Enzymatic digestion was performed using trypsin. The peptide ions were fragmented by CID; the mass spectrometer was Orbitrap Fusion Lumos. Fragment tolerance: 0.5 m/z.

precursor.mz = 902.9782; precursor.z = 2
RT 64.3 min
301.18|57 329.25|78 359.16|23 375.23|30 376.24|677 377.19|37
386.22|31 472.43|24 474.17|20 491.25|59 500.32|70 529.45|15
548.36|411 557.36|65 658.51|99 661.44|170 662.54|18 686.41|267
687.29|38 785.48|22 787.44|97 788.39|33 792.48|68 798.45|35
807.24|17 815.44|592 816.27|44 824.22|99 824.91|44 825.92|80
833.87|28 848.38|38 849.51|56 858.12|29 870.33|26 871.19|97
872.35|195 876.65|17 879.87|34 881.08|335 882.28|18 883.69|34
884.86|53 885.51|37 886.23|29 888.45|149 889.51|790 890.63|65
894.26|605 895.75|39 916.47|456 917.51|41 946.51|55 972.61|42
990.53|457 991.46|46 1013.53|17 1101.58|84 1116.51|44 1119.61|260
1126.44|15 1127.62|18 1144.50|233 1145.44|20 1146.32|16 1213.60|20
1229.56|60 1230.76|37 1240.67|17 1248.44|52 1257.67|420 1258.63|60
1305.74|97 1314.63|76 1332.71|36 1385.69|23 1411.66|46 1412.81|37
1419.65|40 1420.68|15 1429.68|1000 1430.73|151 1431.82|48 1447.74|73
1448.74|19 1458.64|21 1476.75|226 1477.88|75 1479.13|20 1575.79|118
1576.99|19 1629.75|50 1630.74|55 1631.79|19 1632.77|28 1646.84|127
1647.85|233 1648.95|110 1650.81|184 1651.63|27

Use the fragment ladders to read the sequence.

Neutral mass 1803.942 Da (precursor m/z 902.9782, 2+).

y ladder from the C-terminus, baseline water + proton = 19.018:
y1 376.24: +357.22 = K(+229.16)
y2 491.25: +115.01 = D
y3 548.36: +57.11 = G
y4 661.44: +113.08 = L/I
y5 792.48: +131.04 = M
y6 889.51: +97.03 = P
y7 990.53: +101.02 = T
y8 1119.61: +129.08 = E
y ion 1305.74: +186.13 = maybe W, or A + D, or E + G, or S + V; order not shown
y ion 1419.65: +113.91 = N
y ion 1476.75: +57.10 = G
Going from the last y ion to the whole peptide (MH+): 328.20 = V with the terminal +229.16

b-ion series, N-terminus onward, starting at 1.007 (a proton):
b1 329.25: +328.24 = V with the terminal +229.16
b2 386.22: +56.97 = G
b3 500.32: +114.10 = N
b4 557.36: +57.04 = G
b5 686.41: +129.05 = E
b6 815.44: +129.03 = E
b7 916.47: +101.03 = T
b8 1013.53: +97.06 = P
b9 1144.50: +130.97 = M
b10 1257.67: +113.17 = L/I
b11 1314.63: +56.96 = G
b12 1429.68: +115.05 = D
From the last b ion to the whole peptide (MH+, less water): 357.26 = K(+229.16)

matched_peptide = [TMT6plex]-VGNGEETPMIGDK[TMT6plex]; calculated_mass = 1803.944 Da. These steps cannot tell L from I.

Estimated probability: 99%
Fragment assignments: 301.18 a1; 329.25 b1; 376.24 y1; 377.19 y1 M+1; 386.22 b2; 472.43 a3; 491.25 y2; 500.32 b3; 548.36 y3; 557.36 b4; 658.51 a5; 661.44 y4; 662.54 y4 M+1; 686.41 b5; 687.29 b5 M+1; 787.44 a6; 792.48 y5; 798.45 b6-17; 815.44 b6; 816.27 b6 M+1; 888.45 a7; 889.51 y6; 890.63 y6 M+1; 894.26 parent-18^2; 916.47 b7; 917.51 b7 M+1; 972.61 y7-18; 990.53 y7; 991.46 y7 M+1; 1013.53 b8; 1101.58 y8-18; 1119.61 y8; 1144.50 b9; 1145.44 b9 M+1; 1240.67 b10-17; 1257.67 b10; 1258.63 b10 M+1; 1305.74 y10; 1314.63 b11; 1411.66 b12-18; 1419.65 y11; 1420.68 y11 M+1; 1429.68 b12; 1430.73 b12 M+1; 1458.64 y12-18; 1476.75 y12; 1477.88 y12 M+1